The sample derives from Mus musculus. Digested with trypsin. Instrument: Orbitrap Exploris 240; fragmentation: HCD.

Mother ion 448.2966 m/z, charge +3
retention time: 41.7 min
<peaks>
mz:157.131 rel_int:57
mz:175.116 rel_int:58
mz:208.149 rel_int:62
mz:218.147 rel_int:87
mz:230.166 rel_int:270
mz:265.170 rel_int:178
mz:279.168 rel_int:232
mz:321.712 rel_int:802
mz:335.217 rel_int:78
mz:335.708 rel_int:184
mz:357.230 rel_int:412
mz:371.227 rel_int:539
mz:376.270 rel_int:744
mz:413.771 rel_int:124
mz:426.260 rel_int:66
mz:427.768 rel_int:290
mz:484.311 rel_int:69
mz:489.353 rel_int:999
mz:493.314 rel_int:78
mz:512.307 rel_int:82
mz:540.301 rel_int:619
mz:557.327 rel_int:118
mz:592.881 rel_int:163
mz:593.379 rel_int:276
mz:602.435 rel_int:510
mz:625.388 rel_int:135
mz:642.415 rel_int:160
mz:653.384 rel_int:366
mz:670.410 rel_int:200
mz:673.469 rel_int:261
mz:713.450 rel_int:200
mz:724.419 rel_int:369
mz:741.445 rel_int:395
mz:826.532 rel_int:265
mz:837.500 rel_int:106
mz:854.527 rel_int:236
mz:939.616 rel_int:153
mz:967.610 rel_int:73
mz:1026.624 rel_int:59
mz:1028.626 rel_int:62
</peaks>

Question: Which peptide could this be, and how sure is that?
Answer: [+229.1629]-RGNLALLK[+229.1629]
Confidence in the match: 99%
Other contenders: -

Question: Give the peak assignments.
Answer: {"y2": 489.35, "y1": 376.27, "b3-NH3": 540.30, "b5++": 371.23, "y3": 602.44, "b5": 741.45, "b5-NH3": 724.42, "b4-NH3": 653.38, "b6++": 427.77, "whole tag": 230.17, "a6": 826.53, "y4": 673.47, "b6": 854.53, "b3++": 279.17, "a5": 713.45, "b4": 670.41, "b4++": 335.71, "a4": 642.42, "a7": 939.62, "b3": 557.33, "b6-NH3": 837.50, "b7": 967.61, "b7++": 484.31, "b2-NH3": 426.26}

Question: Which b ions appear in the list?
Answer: b3, b4, b5, b6 and b7.

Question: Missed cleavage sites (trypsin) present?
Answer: The sequence shows 1: after R1.